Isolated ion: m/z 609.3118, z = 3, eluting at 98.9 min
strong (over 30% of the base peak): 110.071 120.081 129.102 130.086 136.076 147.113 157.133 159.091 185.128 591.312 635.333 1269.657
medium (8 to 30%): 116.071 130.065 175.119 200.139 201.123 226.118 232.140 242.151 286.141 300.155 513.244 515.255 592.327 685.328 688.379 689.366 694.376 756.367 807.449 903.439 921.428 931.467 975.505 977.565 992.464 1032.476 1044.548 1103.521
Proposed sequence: IADAWPQLQDHFSAVK (90%)
Modifications: none; Calculated mass: 1824.9159 Da; Explained intensity: 59%; Bond coverage: 7 of 15; From protein: Multifunctional procollagen lysine hydroxylase and glycosyltransferase LH3 (Plod3, Q9R0E1); Taxon: Mus musculus; Order not fixed by the main ion series: I1-A2, A4-W5, P6-Q7, Q9-D10, H11-V15
Peak assignments: y1 at 147.113 | y6 at 688.379 | y8 at 931.467 | y9 at 1044.548 | y11 at 1269.657 | y11++ at 635.333 | b2 at 185.128 | b3 at 300.155 | y1-H2O at 129.102 | y1-NH3 at 130.086 | a2 at 157.133 | int(PQ) at 226.118 | int(QL) at 242.151 | imm. H at 110.071 | imm. F at 120.081 | imm. W at 159.091

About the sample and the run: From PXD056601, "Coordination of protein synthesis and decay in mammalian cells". Organism: Mus musculus. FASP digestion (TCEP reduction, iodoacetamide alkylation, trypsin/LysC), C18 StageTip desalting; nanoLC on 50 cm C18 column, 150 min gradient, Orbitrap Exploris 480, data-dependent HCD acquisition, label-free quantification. Digestion of the proteins employed trypsin. Recorded with HCD fragmentation (instrument: Orbitrap Exploris 480).